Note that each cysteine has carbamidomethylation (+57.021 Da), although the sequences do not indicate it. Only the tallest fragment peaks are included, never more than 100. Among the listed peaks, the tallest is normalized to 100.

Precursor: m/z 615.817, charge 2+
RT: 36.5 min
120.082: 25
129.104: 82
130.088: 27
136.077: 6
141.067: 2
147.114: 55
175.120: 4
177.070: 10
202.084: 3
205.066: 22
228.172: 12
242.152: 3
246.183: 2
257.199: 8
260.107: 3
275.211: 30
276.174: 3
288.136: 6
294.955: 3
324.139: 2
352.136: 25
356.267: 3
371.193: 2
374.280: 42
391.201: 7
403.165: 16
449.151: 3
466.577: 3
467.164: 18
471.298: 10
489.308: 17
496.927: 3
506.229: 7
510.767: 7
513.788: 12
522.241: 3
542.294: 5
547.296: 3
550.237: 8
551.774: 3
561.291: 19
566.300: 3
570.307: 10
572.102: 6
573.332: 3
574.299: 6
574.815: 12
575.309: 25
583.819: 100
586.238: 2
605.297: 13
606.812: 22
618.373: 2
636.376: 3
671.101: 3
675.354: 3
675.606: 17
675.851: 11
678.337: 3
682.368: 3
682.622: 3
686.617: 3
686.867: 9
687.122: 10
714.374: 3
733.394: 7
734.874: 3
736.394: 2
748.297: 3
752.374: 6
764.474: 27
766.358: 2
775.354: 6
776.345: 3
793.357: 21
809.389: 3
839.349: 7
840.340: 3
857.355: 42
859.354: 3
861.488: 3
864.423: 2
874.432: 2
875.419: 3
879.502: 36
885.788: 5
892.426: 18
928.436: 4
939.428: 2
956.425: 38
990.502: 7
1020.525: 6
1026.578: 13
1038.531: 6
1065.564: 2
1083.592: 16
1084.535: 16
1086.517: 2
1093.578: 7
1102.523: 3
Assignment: M[Oxidation]GFDFKDVKK
Est. probability: 95%
Modifications: oxidation on M1; Elemental formula: C56H87N13O16S; Source protein: Baculoviral IAP repeat-containing protein 8 (BIRC8, Q96P09)
Ion assignments:
ion	m/z
imm(F)	120.082
y1-H2O+	129.104
y1-NH3+	130.088
b2-CH4SO+	141.067
y1+	147.114
a2+	177.070
b2+	205.066
VK internal	228.172
y2-H2O+	257.199
y2+	275.211
FK internal	276.174
b3-CH4SO+	288.136
a3+	324.139
b3+	352.136
y3-H2O+	356.267
y3+	374.280
DFK internal	391.201
b4-CH4SO+	403.165
b4-H2O+	449.151
b4+	467.164
y4-H2O+	471.298
y4+	489.308
DFKD internal	506.229
y8++	513.788
b5-CH4SO+	550.237
prec-CH4SO++	583.819
prec-H2O++	606.812
y6+	764.474
b7-CH4SO+	793.357
b7-H2O+	839.349
b7+	857.355
y7-H2O+	861.488
y7+	879.502
b8-CH4SO+	892.426
a8+	928.436
b8+	956.425
b9-CH4SO+	1020.525
y8+	1026.578
y9+	1083.592

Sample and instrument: Organism: Homo sapiens. Protease used: trypsin. Fragmentation = HCD.